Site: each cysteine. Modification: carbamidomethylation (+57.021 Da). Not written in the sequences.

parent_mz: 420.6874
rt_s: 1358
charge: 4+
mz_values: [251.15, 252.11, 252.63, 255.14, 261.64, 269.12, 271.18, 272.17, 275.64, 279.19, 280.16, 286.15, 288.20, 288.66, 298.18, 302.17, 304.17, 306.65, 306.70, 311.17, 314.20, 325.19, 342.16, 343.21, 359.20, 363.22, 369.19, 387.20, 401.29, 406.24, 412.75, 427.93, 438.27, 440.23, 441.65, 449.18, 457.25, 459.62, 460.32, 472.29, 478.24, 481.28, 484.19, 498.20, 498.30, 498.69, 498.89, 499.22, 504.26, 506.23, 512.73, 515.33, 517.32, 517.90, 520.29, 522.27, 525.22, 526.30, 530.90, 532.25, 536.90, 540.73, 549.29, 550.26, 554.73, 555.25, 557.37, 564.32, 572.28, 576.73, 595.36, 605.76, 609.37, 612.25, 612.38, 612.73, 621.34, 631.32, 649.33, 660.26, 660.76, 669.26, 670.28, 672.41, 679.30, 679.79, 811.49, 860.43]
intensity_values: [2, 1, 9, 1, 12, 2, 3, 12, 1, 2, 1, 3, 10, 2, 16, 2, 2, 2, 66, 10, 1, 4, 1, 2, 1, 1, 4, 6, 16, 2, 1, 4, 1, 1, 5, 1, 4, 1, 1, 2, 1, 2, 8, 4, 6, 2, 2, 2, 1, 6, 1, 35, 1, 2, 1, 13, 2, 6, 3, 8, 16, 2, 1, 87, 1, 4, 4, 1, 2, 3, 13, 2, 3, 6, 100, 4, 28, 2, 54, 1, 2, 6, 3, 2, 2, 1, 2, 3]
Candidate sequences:
#1 AGGHFGEMGLIDNAPR + a calcium ion in place of two protons (+37.947 Da) (site open) (prob. 40%)
#2 anything else (prob. 60%)
Identified fragments: 272.17 -> y2, 343.21 -> y3, 457.25 -> y4, 572.28 -> y5, 605.76 -> y11++, 679.30 -> y12++, 498.89 -> y13+++, 517.90 -> y14+++, 536.90 -> y15+++, 441.65 -> b9++, 498.20 -> b10++, 554.73 -> b11++, 612.25 -> b12++, 669.26 -> b13++, 255.14 -> y2-NH3, 440.23 -> y4-NH3, 555.25 -> y5-NH3, 660.26 -> b13-H2O++, 660.76 -> b13-NH3++

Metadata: The sample was obtained from Myxococcus xanthus DK 1622. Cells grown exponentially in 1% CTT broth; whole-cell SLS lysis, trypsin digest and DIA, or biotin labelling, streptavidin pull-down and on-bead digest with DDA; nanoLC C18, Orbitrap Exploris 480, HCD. Experimental condition: strain: DK1622 background; material: cells. The digest was prepared with trypsin. Instrument: Orbitrap Exploris 480, HCD.